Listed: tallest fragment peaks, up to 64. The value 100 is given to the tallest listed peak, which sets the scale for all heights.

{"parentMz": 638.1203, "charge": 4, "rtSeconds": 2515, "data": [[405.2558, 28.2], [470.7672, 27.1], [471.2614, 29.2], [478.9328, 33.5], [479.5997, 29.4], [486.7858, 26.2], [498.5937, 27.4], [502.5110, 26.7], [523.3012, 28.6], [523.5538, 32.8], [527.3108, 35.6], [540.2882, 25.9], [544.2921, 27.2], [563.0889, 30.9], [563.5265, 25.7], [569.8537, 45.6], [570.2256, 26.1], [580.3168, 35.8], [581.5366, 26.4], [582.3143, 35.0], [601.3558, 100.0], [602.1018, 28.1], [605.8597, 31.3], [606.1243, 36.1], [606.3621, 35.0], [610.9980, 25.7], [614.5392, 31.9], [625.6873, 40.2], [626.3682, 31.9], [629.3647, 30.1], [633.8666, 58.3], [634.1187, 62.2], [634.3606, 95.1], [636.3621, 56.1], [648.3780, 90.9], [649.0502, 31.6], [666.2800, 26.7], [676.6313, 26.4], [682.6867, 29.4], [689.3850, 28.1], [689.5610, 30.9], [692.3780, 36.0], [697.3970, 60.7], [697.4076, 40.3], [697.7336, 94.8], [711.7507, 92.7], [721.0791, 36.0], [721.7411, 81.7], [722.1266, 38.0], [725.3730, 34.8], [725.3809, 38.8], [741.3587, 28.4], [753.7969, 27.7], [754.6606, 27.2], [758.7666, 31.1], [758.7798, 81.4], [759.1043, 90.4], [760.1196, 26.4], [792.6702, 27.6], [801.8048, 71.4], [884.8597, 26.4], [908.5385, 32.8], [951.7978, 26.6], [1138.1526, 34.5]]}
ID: LARWGPKMLLLRLEHQFALKE (confidence 90%)
Molecular formula: C119H193N33O27S
Calculated monoisotopic mass: 2548.4464 Da
Precursor mass error: +2.2 ppm
Bond coverage: 7 of 20
Taxon: Mus musculus
Peak labels: b8(2+) (470.7672); b4 (527.3108); parent-NH3(4+) (633.8666); parent-NH3(4+) 13C (634.1187); b16(3+) (648.3780); y11(2+) (692.3780); b17(3+) (697.3970); b17(3+) 13C (697.7336); b18(3+) (721.0791); b19(3+) (758.7798)

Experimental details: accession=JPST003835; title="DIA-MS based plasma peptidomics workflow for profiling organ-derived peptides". Sample: Mus musculus. Sample details: material: liver; extract: endogenous peptide extract. No protease was added before measurement. Data acquired on timsTOF HT.